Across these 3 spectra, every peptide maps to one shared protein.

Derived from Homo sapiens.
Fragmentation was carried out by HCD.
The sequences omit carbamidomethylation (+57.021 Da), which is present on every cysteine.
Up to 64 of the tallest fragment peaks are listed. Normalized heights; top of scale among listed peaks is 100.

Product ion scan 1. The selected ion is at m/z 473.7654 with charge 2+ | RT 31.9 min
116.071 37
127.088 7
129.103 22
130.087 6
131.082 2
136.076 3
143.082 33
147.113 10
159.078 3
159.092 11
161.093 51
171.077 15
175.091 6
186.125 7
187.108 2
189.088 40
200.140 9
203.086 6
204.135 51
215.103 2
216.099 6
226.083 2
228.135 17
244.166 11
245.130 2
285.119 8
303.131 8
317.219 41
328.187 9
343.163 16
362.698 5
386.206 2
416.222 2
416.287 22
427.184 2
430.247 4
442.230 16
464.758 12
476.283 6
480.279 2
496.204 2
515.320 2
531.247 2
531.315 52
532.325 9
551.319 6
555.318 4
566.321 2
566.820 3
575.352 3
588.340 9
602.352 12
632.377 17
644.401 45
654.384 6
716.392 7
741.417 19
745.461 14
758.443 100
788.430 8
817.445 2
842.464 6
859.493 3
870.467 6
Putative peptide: STNLDVLGK
Conf.: 0.99
Identified fragments:
- 129.10: y1-18
- 130.09: y1-17
- 147.11: y1
- 161.09: a2
- 171.08: b2-18
- 186.13: y2-18
- 187.11: y2-17
- 189.09: b2
- 200.14: int NL-28
- 204.14: y2
- 215.10: int DV
- 216.10: int TN
- 228.14: int NL
- 285.12: b3-18
- 303.13: b3
- 317.22: y3
- 328.19: int LDV
- 343.16: int NLD
- 416.29: y4
- 430.25: y8^2
- 442.23: int NLDV
- 464.76: prec-18^2
- 531.25: b5
- 531.32: y5
- 644.40: y6
- 741.42: y7-17
- 758.44: y7
- 842.46: y8-17
- 859.49: y8

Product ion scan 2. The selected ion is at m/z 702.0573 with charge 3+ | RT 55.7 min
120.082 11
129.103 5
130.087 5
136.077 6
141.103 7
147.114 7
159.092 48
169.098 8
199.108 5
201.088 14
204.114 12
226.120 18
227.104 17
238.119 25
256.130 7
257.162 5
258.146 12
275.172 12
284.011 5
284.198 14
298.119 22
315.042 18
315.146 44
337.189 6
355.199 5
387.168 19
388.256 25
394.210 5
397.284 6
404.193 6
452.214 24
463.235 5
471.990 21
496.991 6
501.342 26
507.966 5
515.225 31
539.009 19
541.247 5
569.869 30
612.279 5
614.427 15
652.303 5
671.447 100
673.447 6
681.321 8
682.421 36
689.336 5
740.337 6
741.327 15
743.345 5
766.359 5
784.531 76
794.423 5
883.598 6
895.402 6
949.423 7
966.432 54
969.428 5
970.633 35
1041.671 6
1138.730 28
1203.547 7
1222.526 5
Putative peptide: AEWQPEPGAPASVLGLLLQK
Conf.: 0.99
Identified fragments:
- 129.10: y1-18
- 130.09: y1-17
- 141.10: int AP-28
- 147.11: y1
- 159.09: immonium W
- 169.10: int AP
- 199.11: int PE-28
- 201.09: b2
- 226.12: int QP
- 227.10: int PE
- 238.12: int PAS-18
- 256.13: int PAS
- 257.16: y2-18
- 258.15: y2-17
- 275.17: y2
- 284.20: int LGL
- 315.15: int WQ
- 355.20: int PASV
- 387.17: b3
- 388.26: y3
- 394.21: int PGAPA
- 397.28: int LGLL
- 452.21: int QPEP
- 501.34: y4
- 515.23: b4
- 541.25: int EWQP
- 569.87: y11^2
- 612.28: b5
- 614.43: y5
- 671.45: y6
- 682.42: y14^2
- 741.33: b6
- 784.53: y7
- 883.60: y8
- 895.40: b8
- 966.43: b9
- 970.63: y9
- 1041.67: y10
- 1138.73: y11
- 1203.55: b12-18

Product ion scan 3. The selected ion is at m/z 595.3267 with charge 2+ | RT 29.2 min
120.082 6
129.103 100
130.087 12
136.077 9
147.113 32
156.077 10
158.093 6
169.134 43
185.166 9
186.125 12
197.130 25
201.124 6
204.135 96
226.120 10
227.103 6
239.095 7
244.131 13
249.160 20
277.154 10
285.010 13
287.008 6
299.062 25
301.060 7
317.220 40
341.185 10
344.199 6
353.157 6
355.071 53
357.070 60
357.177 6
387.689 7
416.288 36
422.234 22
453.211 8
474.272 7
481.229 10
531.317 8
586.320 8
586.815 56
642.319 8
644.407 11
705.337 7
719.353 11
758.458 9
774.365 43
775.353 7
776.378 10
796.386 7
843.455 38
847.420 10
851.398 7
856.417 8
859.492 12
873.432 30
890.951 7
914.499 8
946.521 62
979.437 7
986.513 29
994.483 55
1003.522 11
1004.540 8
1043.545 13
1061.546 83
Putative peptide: KDSTNLDVLGK
Conf.: 0.99
Identified fragments:
- 129.10: y1-18
- 130.09: y1-17
- 147.11: y1
- 186.13: y2-18
- 204.14: y2
- 226.12: b2-18
- 227.10: b2-17
- 244.13: b2
- 317.22: y3
- 387.69: b7^2
- 416.29: y4
- 531.32: y5
- 586.32: prec-18^2
- 586.82: prec-17^2
- 642.32: b6-17
- 644.41: y6
- 774.37: b7
- 856.42: b8-17
- 859.49: y8
- 873.43: b8
- 946.52: y9
- 986.51: b9
- 1043.55: b10
- 1061.55: y10

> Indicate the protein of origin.
Dual specificity protein phosphatase 7 (DUSP7, Q16829).

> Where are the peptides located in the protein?
AEWQPEPGAPASVLGLLLQK (141-160), KDSTNLDVLGK (258-268), STNLDVLGK (260-268).

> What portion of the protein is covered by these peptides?
They cover 31 of 419 residues (7%).